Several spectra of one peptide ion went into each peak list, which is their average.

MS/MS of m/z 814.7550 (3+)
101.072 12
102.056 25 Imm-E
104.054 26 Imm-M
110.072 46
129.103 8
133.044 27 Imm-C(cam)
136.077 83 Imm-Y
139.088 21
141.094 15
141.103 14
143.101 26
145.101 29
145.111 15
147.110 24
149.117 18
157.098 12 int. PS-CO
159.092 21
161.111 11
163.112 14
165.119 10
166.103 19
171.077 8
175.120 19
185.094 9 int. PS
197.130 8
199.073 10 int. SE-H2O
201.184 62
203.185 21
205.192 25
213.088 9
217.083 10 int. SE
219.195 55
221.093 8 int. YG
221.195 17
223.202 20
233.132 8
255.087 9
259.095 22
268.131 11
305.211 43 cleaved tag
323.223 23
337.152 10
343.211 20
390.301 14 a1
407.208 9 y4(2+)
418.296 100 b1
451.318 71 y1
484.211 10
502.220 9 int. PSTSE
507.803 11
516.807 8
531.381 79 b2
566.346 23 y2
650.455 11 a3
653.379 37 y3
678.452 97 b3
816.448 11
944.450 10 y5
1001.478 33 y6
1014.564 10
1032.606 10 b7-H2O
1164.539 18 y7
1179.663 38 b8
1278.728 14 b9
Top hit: (itraq8)-IIFPSTSEVYGMC(cam)SDK(itraq8), almost certain
PTMs: an iTRAQ 8-plex tag on the N-terminus, carbamidomethylation on C13 and an iTRAQ 8-plex tag on K16
Elemental formula: C94[13C]14H172N24[15N]2O33S2
Monoisotopic mass: 2441.2432 Da
Intensity explained: 54%
Bonds covered: 11 of 15

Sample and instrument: Sample organism: Escherichia coli. Dissociation method: HCD.